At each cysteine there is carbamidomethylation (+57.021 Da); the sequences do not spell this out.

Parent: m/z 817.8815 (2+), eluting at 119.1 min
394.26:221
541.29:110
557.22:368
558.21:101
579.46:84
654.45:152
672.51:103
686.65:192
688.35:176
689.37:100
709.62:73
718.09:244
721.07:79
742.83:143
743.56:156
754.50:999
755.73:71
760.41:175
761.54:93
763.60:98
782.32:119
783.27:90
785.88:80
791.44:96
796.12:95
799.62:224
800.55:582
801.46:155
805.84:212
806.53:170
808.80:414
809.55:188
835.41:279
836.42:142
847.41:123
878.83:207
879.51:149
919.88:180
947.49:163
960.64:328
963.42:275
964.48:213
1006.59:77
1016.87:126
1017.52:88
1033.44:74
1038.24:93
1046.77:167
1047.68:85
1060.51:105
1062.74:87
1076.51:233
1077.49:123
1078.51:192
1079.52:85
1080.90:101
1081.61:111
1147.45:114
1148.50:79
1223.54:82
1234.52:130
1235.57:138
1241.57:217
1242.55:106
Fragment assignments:
394.26	y(3) +SCK
557.22	y(4) +Y
688.35	y(5) +M
835.41	y(6) +F
963.42	y(7) +Q
1076.51	y(8) +L
1147.45	y(9) +A
1234.52	y(10) +S
672.51	b(7)
800.55	b(8) +Q
947.49	b(9) +F
1078.51	b(10) +M
1241.57	b(11) +Y
541.29	b(6)-18
654.45	b(7)-18
782.32	b(8)-18
1060.51	b(10)-18
1223.54	b(11)-18
808.80	precursor-18(2+)
558.21	y(4) 13C
689.37	y(5) 13C
801.46	b(8) 13C
836.42	y(6) 13C
964.48	y(7) 13C
1077.49	y(8) 13C
1079.52	b(10) 13C
1148.50	y(9) 13C
1242.55	b(11) 13C
Proposed sequence: TVAESALQFMYSCK (very strong)
Modifications: only the fixed ones
Theoretical neutral mass: 1633.7480 Da
Precursor error: +0.3 ppm
Bond coverage: 8 of 13
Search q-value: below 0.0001
Neutral mass: 1633.748 Da
Order not fixed by the main ion series: T1-E4, S12-K14

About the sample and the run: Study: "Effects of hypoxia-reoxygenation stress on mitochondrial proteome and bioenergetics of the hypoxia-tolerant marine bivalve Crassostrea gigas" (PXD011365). Organism: Magallana gigas. Experimental condition: material: gill mitochondria; extract: phosphoprotein-enriched mitochondrial proteins. For digestion, trypsin was used. Fragmentation type: CID. Fragment m/z values are accurate only to about 0.5.